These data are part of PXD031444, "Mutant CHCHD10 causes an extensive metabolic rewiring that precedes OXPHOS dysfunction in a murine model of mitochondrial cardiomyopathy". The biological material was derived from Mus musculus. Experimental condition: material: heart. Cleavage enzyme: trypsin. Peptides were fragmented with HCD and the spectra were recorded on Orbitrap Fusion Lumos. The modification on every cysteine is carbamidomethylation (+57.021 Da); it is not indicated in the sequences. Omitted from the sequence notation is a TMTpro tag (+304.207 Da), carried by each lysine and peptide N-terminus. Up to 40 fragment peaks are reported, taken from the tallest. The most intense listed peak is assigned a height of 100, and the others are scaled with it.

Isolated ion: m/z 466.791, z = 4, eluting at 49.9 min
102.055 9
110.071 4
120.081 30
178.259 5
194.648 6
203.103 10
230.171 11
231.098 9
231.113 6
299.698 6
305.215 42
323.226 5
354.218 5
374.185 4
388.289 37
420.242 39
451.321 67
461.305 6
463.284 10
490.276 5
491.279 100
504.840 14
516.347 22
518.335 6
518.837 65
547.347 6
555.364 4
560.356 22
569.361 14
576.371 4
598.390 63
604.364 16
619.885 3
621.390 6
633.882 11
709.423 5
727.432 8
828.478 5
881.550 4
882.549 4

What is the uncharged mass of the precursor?
Applying (m/z − 1.00728) × 4 yields 1863.135 Da.

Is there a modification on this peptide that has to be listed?
None.

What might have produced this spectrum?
{"DALKTEFK": "99%"}

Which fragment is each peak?
102.055 [imm E] | 120.081 [imm F] | 203.103 [int(TE-CO)] | 231.098 [int(TE)] | 299.698 [y2++] | 305.215 [intact tag] | 420.242 [b1] | 451.321 [y1] | 463.284 [a2] | 491.279 [b2] | 518.837 [b4++] | 560.356 [b5-H2O++] | 569.361 [b5++] | 576.371 [a3] | 598.390 [y2] | 604.364 [b3] | 633.882 [b6++] | 709.423 [y3-H2O] | 727.432 [y3] | 828.478 [y4]

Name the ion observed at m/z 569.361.
That's b5++ at m/z 569.361, in other words the first 5 residues (DALKT), charge 2+.

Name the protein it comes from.
ATP synthase F(1) complex subunit epsilon, mitochondrial (Atp5f1e, P56382), residues 25 to 32.

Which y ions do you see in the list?
y1, y2, y3 and y4.